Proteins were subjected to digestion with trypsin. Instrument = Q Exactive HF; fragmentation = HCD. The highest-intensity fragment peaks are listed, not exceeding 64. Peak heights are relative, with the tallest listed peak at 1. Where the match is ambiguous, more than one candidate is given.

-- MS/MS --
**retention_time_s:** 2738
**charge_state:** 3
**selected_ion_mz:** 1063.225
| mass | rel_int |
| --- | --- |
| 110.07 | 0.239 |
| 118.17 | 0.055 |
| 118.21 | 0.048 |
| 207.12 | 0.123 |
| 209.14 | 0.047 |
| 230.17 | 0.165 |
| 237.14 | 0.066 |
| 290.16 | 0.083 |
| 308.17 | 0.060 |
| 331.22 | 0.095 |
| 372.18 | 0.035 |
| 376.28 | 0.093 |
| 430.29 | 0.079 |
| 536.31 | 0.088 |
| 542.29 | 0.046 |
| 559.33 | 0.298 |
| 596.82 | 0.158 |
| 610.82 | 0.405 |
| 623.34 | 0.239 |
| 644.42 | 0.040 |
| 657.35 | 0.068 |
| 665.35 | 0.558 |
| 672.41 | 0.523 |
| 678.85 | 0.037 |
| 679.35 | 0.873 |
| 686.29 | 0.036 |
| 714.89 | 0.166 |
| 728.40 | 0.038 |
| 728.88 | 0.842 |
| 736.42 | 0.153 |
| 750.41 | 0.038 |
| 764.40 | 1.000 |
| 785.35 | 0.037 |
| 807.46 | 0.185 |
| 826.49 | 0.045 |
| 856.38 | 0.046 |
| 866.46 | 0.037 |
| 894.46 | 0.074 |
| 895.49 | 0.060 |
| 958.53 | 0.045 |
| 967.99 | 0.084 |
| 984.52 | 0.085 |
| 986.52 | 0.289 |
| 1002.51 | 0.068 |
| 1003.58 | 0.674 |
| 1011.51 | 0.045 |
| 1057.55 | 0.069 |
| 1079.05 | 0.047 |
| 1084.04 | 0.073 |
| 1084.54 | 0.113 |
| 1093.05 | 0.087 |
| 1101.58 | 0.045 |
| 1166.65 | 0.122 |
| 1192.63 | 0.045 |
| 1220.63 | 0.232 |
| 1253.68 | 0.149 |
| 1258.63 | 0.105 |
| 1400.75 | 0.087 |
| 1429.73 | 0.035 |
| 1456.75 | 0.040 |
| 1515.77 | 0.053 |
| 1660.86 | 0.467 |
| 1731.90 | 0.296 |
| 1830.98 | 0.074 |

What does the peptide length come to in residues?
Length: 24 residues.

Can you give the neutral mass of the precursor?
3186.653 Da, found by subtracting 1.00728 from the m/z and multiplying the difference by 3.

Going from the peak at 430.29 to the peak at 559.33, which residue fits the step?
The difference is 129.04, which corresponds to glutamate (E), residue mass 129.04.

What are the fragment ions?
376.28 y(1)+ +K[TMT6plex], 536.31 y(2)+ +C[Carbamidomethyl], 623.34 y(3)+ +S, 736.42 y(4)+ +L, 807.46 y(5)+ +A, 1003.58 y(7)+ +PV, 1166.65 y(8)+ +Y, 1253.68 y(9)+ +S, 1400.75 y(10)+ +F, 1660.86 y(12)+ +PY, 1731.90 y(13)+ +A, 866.46 y(13)++, 1830.98 y(14)+ +V, 984.52 y(15)++ +H, 1101.58 y(17)++ +PH, 1258.63 y(20)++ +PGC[Carbamidomethyl], 331.22 b(1)+ +[TMT6plex]-T, 430.29 b(2)+ +V, 559.33 b(3)+ +E, 672.41 b(4)+ +I, 826.49 b(6)+ +PG, 986.52 b(7)+ +C[Carbamidomethyl], 1220.63 b(9)+ +PH, 610.82 b(9)++, 679.35 b(10)++ +H, 1456.75 b(11)+ +V, 728.88 b(11)++, 764.40 b(12)++ +A, 894.46 b(14)++ +PY, 967.99 b(15)++ +F, 1011.51 b(16)++ +S, 1093.05 b(17)++ +Y, 1002.51 b(16)-H2O++, 1084.04 b(17)-H2O++, 644.42 a(4)+, 958.53 a(7)+, 1192.63 a(9)+, 1057.55 parent-NH3+++, 209.14 internal-HV-CO, 237.14 internal-HV, 308.17 internal-HVA, 372.18 internal-PHH, 542.29 internal-PHHVA, 686.29 internal-PGC[Carbamidomethyl]PHH, 110.07 immonium H, 230.17 cleaved tag, 1084.54 b(17)-H2O++ 13C

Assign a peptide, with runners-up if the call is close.
* [TMT6plex]-TVEIPGC[Carbamidomethyl]PHHVAPYFSYPVALSC[Carbamidomethyl]K[TMT6plex] - 99%

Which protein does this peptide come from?
Thyrotropin subunit beta (Tshb, P04652), residues 81 to 104.